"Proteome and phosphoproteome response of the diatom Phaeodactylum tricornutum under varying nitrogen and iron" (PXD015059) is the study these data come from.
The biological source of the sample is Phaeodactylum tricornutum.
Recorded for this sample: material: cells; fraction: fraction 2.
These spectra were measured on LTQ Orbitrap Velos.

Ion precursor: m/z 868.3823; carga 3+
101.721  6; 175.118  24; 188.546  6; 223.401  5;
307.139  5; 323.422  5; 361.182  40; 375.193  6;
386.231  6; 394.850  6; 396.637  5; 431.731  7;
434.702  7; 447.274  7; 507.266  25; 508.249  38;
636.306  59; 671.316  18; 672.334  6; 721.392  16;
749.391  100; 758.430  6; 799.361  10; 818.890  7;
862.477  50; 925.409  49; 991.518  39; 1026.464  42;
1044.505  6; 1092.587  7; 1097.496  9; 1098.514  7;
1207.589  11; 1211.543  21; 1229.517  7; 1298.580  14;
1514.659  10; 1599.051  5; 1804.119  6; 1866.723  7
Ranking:
#1 [iTRAQ8plex]-SDELLETDSGGATGS[Phospho]QYFGER, high, 98%
Modified residues: an iTRAQ 8-plex tag on the N-terminus and phosphorylation on S15 | Chemical formula: C99[13C]7H164N28[15N]O45P | Bonds covered: 12 of 20 | Observed mass: 2602.125 Da | Order not shown by the fragments: S1-D2, S9-S15, G19-E20
Fragment annotation: 749.391 -> b4, 636.306 -> b3, 862.477 -> b5, 925.409 -> y8-H3PO4, 1026.464 -> y9-H3PO4, 361.182 -> y3, 991.518 -> b6, 508.249 -> y4, 507.266 -> b2, 175.118 -> y1, 1211.543 -> y12-H3PO4, 671.316 -> y5, 721.392 -> a4, 1298.580 -> y13-H3PO4, 1207.589 -> b8, 799.361 -> y6, 1514.659 -> y15-H3PO4, 1097.496 -> y10-H3PO4, 434.702 -> y7-H3PO4^2, 1098.514 -> y10-H3PO4 iso1, 1092.587 -> b7